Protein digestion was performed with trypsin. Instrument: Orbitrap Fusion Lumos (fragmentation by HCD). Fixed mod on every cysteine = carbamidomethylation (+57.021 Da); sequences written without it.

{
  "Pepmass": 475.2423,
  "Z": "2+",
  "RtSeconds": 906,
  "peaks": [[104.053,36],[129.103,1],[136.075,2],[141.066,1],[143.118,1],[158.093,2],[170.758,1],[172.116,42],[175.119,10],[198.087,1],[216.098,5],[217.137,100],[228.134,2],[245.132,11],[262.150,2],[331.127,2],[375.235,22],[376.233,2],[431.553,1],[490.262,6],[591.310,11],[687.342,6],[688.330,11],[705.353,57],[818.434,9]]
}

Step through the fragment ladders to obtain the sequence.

Given a precursor m/z of 475.2423 and a charge of 2+, the neutral mass equals 948.470 Da.

y series read C-terminus first; origin at water plus a proton (19.018):
y1 175.119: +156.101 = R
y2 262.150: +87.031 = S
y3 375.235: +113.085 = L/I
y4 490.262: +115.027 = D
y5 591.310: +101.048 = T
y6 705.353: +114.043 = N
y7 818.434: +113.081 = L/I
Step from the final y ion to the whole peptide (MH+): 131.04 = M

Here is the b series, read from the N-terminus and starting from a proton (1.007):
b2 245.132: +244.125 = possibly F + P, or L/I + M (order not shown)
b ion 688.330: +443.198 = a gap that this step does not resolve
How far from the last b ion to MH+ minus water? 243.14 = possibly D + K, or R + S (order not shown)

The peptide that matches is MINTDLSR, with a calculated mass of 948.470 Da. Telling L from I takes more than these masses.

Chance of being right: 0.99
Ions assigned: 217.14 (a_2); 705.35 (y_6); 104.05 (immonium M); 375.24 (y_3); 688.33 (b_6); 591.31 (y_5); 245.13 (b_2); 175.12 (y_1); 818.43 (y_7); 490.26 (y_4); 687.34 (y_6-H2O); 216.10 (int(NT)); 262.15 (y_2); 228.13 (int(IN)); 158.09 (y_1-NH3); 331.13 (int(NTD)); 198.09 (int(NT-H2O))